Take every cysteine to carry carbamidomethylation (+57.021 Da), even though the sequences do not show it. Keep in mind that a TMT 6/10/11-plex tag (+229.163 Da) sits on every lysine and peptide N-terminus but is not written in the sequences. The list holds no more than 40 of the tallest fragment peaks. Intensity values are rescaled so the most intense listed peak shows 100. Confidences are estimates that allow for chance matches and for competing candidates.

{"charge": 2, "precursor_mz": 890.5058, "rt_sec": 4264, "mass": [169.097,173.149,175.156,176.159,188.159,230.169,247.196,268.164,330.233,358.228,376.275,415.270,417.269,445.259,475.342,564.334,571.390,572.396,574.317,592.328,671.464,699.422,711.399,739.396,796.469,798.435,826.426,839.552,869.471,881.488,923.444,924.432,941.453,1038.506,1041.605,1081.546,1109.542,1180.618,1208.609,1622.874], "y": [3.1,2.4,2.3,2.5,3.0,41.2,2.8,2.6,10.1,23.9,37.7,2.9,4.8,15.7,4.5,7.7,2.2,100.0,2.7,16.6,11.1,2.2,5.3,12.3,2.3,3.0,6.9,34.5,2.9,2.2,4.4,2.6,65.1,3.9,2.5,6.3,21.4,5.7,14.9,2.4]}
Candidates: {"QSFFSDPAVPVK": "confident"}
Mods: only the fixed ones
Molecular formula: C78[13C]8H132N16[15N]2O22
Theoretical neutral mass: 1778.9973 Da
Precursor mass error: -0.1 ppm
Intensity explained: 94%
Precursor neutral mass: 1778.997 Da
Residues whose order the peaks leave open: none
What each peak is: [(169.097, "internal-PA"), (230.169, "whole tag"), (268.164, "internal-PAV"), (330.233, "a(1)"), (358.228, "b(1)"), (376.275, "y(1)"), (417.269, "a(2)"), (445.259, "b(2)"), (475.342, "y(2)"), (564.334, "a(3)"), (572.396, "y(3)"), (574.317, "b(3)-H2O"), (592.328, "b(3)"), (671.464, "y(4)"), (711.399, "a(4)"), (739.396, "b(4)"), (798.435, "a(5)"), (826.426, "b(5)"), (839.552, "y(6)"), (923.444, "b(6)-H2O"), (924.432, "b(6)-NH3"), (941.453, "b(6)"), (1038.506, "b(7)"), (1041.605, "y(8)"), (1081.546, "a(8)"), (1109.542, "b(8)"), (1180.618, "a(9)"), (1208.609, "b(9)")]

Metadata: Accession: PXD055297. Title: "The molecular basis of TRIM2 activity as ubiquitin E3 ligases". Species listed for the study: Homo sapiens and Mus musculus. Sample details: method: TMT isobaric labelling, high pH reversed-phase fractionation, nanoLC-MS/MS DDA; fraction: fraction 3. Proteins were digested with trypsin. The fragments were produced by HCD.